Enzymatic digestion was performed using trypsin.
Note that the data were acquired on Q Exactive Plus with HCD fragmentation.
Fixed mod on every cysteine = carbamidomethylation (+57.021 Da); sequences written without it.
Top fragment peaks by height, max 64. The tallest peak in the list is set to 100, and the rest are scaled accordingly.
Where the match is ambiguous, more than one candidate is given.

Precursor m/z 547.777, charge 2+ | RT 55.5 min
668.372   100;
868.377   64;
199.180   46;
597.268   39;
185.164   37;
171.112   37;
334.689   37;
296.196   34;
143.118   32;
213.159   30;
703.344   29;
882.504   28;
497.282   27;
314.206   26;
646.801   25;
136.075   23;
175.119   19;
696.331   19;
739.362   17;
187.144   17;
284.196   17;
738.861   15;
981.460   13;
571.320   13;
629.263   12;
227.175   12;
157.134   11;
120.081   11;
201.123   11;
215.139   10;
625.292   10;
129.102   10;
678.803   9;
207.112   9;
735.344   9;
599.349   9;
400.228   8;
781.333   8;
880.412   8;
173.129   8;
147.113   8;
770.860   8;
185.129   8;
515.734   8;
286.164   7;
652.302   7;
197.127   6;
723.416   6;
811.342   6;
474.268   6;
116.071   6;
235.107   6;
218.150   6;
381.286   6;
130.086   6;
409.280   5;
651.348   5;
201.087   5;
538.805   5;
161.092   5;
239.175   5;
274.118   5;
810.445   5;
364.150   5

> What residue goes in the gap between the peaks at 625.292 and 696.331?
A gap of 71.039 fits alanine (A), residue mass 71.037.

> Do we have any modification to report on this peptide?
No, none to report.

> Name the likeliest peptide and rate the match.
* LLGDASESFR, probability 0.99

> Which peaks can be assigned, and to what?
120.081  imm F
175.119  y1
199.180  a2
227.175  b2
284.196  b3
364.150  int ESF
625.292  y5
696.331  y6
868.377  y8
981.460  y9

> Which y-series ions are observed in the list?
y1, y5, y6, y8 and y9.

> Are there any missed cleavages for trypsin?
No site was missed.

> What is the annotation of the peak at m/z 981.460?
m/z 981.460 is due to y9, that is, the last 9 residues (LGDASESFR), charge 1+.

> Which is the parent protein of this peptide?
fumarate hydratase (AXG93_1660s1030, A0A176VTA3), residues 413 to 422.